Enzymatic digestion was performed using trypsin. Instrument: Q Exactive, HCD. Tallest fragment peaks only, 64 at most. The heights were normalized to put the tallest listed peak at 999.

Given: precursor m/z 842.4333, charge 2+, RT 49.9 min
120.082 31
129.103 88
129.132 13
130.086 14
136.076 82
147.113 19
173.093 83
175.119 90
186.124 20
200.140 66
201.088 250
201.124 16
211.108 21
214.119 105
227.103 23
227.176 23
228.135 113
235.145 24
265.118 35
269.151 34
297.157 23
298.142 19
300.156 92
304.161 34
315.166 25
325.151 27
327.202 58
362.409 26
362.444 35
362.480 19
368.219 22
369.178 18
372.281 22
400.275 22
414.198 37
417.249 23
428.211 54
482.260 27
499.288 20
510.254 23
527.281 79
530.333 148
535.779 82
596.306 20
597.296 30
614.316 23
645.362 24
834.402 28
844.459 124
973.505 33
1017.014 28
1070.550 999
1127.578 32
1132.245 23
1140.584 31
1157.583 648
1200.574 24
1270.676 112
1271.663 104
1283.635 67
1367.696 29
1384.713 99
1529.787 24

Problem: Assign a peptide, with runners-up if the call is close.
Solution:
1) AEVNLSPEAQDLIER (99%)

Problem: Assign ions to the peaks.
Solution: 175.119 [y1], 304.161 [y2], 417.249 [y3], 530.333 [y4], 645.362 [y5], 844.459 [y7], 973.505 [y8], 1070.550 [y9], 535.779 [y9++], 1157.583 [y10], 1270.676 [y11], 1384.713 [y12], 201.088 [b2], 300.156 [b3], 414.198 [b4], 527.281 [b5], 614.316 [b6], 1367.696 [y12-NH3], 510.254 [b5-NH3], 596.306 [b6-H2O], 597.296 [b6-NH3], 173.093 [a2], 499.288 [a5], 186.124 [int. VN-CO], 200.140 [int. NL-CO], 201.124 [int. LS], 214.119 [int. VN], 227.103 [int. PE], 227.176 [int. LI], 228.135 [int. NL], 297.157 [int. NLS-H2O], 298.142 [int. PEA], 315.166 [int. NLS], 327.202 [int. VNL]

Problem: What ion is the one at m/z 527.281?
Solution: The identity of the m/z 527.281 peak is b5: the first 5 residues (AEVNL), charge 1+.

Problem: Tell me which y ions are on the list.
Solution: y1, y2, y3, y4, y5, y7, y8, y9, y10, y11 and y12.